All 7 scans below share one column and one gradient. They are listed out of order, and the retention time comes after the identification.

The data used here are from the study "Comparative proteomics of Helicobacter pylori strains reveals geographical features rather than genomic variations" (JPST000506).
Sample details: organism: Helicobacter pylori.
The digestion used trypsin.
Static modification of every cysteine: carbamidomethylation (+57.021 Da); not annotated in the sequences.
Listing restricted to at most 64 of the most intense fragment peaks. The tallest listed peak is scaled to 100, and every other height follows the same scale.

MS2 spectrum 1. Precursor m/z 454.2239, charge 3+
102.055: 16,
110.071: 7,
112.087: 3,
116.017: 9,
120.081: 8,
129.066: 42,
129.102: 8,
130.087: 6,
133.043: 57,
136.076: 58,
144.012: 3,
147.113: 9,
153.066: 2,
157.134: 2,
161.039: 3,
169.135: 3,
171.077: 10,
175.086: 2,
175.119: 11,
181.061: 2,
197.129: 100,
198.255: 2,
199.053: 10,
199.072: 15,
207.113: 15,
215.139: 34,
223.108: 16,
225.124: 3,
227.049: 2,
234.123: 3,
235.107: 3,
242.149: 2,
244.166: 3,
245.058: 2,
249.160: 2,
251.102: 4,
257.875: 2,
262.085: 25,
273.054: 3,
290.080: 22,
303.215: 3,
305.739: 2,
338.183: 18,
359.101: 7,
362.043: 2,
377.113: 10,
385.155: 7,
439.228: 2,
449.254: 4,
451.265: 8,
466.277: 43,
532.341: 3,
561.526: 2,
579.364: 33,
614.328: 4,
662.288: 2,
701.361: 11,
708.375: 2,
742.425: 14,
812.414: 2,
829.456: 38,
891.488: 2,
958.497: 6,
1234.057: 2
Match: EICESYIYRK
Estimated confidence: confident
Fragment matches:
ion	m/z
a1	102.055
immonium R-NH3	112.087
y1-H2O	129.102
y1-NH3	130.087
immonium C(cam)	133.043
immonium Y	136.076
y1	147.113
a2	215.139
b2-H2O	225.124
y2	303.215
internal CES-H2O	359.101
internal CES	377.113
b3-H2O	385.155
y3-NH3	449.254
y3	466.277
y4	579.364
y5	742.425
y6	829.456
y7	958.497
Retention time: 81.7 min

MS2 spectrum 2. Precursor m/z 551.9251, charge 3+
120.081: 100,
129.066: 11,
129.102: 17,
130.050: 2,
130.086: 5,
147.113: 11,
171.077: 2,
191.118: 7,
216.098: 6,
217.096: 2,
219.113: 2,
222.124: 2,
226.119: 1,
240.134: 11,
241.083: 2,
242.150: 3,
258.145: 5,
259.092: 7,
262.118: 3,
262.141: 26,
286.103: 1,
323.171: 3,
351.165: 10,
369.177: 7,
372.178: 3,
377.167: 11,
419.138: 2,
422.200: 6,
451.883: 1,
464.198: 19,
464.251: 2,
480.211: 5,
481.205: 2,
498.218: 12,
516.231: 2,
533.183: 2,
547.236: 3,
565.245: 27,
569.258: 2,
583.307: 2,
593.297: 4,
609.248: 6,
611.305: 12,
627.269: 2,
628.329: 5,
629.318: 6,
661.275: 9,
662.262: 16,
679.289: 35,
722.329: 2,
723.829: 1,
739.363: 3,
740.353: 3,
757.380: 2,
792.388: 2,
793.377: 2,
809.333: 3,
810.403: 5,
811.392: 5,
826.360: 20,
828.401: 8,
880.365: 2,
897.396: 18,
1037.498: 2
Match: EKEELQAFNTSDDK
Estimated confidence: confident
Fragment matches:
ion	m/z
immonium F	120.081
y1-H2O	129.102
y1-NH3	130.086
y1	147.113
internal AF-CO	191.118
internal NT	216.098
internal AF	219.113
b2-H2O	240.134
internal EE-H2O	241.083
internal LQ	242.150
b2	258.145
internal EE	259.092
internal FN	262.118
y2	262.141
b3-H2O	369.177
internal EEL	372.178
y3	377.167
internal TSDD	419.138
y4	464.198
b4-H2O	498.218
b4	516.231
y5-H2O	547.236
y5	565.245
b5-H2O	611.305
b5	629.318
y6-H2O	661.275
y6-NH3	662.262
y6	679.289
b6-H2O	739.363
b6-NH3	740.353
b6	757.380
y7-NH3	809.333
b7-H2O	810.403
b7-NH3	811.392
y7	826.360
b7	828.401
y8-NH3	880.365
y8	897.396
Retention time: 72.9 min

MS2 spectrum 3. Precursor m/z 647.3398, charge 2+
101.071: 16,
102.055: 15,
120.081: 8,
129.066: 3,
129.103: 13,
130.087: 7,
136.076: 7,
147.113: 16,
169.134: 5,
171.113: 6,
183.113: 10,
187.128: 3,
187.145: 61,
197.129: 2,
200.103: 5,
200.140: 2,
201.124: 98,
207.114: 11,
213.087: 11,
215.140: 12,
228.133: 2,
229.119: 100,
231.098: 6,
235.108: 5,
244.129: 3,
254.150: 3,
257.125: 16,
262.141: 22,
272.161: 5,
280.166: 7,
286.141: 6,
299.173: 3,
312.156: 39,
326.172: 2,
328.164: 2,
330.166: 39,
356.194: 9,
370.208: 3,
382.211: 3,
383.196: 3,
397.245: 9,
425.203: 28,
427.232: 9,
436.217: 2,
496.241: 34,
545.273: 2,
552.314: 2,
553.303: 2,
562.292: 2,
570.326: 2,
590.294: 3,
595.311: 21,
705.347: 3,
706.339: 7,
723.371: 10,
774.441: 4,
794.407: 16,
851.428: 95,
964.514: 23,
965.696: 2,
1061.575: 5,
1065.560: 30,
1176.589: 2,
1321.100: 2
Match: VETLGAQVAYDK
Estimated confidence: confident
Fragment matches:
ion	m/z
immonium Q	101.071
immonium E	102.055
internal GA	129.066
y1-H2O	129.103
y1-NH3	130.087
immonium Y	136.076
y1	147.113
internal LG	171.113
internal TL-CO	187.145
internal TL-H2O	197.129
internal AQ	200.103
internal QV-CO	200.140
a2	201.124
internal AY-CO	207.114
internal ET-H2O	213.087
internal TL	215.140
internal QV	228.133
b2	229.119
internal ET	231.098
internal AY	235.108
y2-H2O	244.129
internal TLG-H2O	254.150
internal GAQ	257.125
y2	262.141
internal TLG	272.161
internal AQV	299.173
b3-H2O	312.156
b3	330.166
internal GAQV	356.194
internal LGAQ	370.208
y3	425.203
y4	496.241
b6-H2O	553.303
y5	595.311
y6-NH3	706.339
y6	723.371
y7	794.407
y8	851.428
y9	964.514
y10	1065.560
y11-H2O	1176.589
Retention time: 98.7 min

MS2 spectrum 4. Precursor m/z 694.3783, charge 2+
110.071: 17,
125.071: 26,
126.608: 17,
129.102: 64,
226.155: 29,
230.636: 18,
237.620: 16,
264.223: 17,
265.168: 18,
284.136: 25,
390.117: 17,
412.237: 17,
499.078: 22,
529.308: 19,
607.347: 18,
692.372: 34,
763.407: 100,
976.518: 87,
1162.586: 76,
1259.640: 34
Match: KPWNVAYVAPSR
Estimated confidence: confident
Fragment matches:
ion	m/z
b2	226.155
internal PW	284.136
b3	412.237
y5	529.308
y6	692.372
y7	763.407
y9	976.518
y10	1162.586
y11	1259.640
Retention time: 113.6 min

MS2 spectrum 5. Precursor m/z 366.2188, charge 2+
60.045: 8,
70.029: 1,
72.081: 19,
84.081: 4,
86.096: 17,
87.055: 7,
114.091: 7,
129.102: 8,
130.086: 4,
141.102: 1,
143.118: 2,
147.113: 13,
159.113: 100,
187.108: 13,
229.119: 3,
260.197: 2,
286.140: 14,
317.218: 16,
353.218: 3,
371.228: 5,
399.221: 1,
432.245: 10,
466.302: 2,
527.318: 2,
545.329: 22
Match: SVLDGLK
Estimated confidence: confident
Fragment matches:
ion	m/z
a1	60.045
immonium V	72.081
immonium K-NH3	84.081
immonium L/I	86.096
y1-H2O	129.102
y1-NH3	130.086
y1	147.113
a2	159.113
b2	187.108
internal LD	229.119
y2	260.197
internal LDG	286.140
y3	317.218
internal LDGL	399.221
y4	432.245
y5-H2O	527.318
y5	545.329
Retention time: 109.2 min

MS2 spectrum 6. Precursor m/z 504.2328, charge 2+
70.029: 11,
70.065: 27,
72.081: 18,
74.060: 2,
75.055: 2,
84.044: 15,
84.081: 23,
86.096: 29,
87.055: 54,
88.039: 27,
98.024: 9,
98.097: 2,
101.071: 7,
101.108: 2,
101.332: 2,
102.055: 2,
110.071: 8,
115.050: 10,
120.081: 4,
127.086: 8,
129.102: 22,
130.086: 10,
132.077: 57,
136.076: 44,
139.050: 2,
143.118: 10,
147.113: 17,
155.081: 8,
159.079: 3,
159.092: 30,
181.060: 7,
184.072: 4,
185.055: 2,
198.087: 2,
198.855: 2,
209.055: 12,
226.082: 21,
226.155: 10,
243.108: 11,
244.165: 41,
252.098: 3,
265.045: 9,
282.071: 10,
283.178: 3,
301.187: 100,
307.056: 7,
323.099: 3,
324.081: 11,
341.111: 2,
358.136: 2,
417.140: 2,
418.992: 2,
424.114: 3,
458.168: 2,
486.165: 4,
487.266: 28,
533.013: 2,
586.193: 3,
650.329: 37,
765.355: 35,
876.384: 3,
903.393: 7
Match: NQDYWGPK
Estimated confidence: confident
Fragment matches:
ion	m/z
immonium P	70.065
immonium Q-NH3	84.044
immonium K-NH3	84.081
a1	87.055
immonium D	88.039
immonium Q	101.071
immonium K	101.108
internal GP-CO	127.086
y1-H2O	129.102
y1-NH3	130.086
immonium Y	136.076
y1	147.113
internal GP	155.081
immonium W	159.092
b2-NH3	226.082
y2-H2O	226.155
b2	243.108
y2	244.165
y3-H2O	283.178
y3	301.187
b3-NH3	341.111
b3	358.136
y4	487.266
y5	650.329
y6	765.355
y7-NH3	876.384
Retention time: 76.8 min

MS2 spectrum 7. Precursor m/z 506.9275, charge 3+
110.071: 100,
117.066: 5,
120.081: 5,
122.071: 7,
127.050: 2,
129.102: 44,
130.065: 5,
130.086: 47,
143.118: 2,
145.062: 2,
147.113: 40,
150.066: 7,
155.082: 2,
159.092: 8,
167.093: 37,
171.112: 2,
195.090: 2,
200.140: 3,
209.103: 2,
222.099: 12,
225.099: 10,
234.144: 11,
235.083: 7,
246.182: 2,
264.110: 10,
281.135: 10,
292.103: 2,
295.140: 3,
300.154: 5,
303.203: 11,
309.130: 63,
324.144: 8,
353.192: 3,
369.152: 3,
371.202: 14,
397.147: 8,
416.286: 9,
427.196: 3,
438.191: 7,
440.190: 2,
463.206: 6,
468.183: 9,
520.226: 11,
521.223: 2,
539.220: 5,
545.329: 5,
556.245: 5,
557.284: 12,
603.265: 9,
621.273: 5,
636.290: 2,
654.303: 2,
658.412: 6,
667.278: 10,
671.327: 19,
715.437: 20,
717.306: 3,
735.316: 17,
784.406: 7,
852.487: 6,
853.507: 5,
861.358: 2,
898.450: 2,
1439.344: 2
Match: GSDHAAQHGIELGVK
Estimated confidence: confident
Fragment matches:
ion	m/z
immonium H	110.071
a2	117.066
b2-H2O	127.050
y1-H2O	129.102
y1-NH3	130.086
internal GI-CO	143.118
b2	145.062
y1	147.113
internal GI	171.112
internal HA	209.103
y2	246.182
internal GIE	300.154
y3	303.203
a4	369.152
b4	397.147
y4	416.286
a5	440.190
b5	468.183
b6	539.220
y5	545.329
y6	658.412
b7	667.278
y7	715.437
y8	852.487
b9	861.358
Retention time: 37.4 min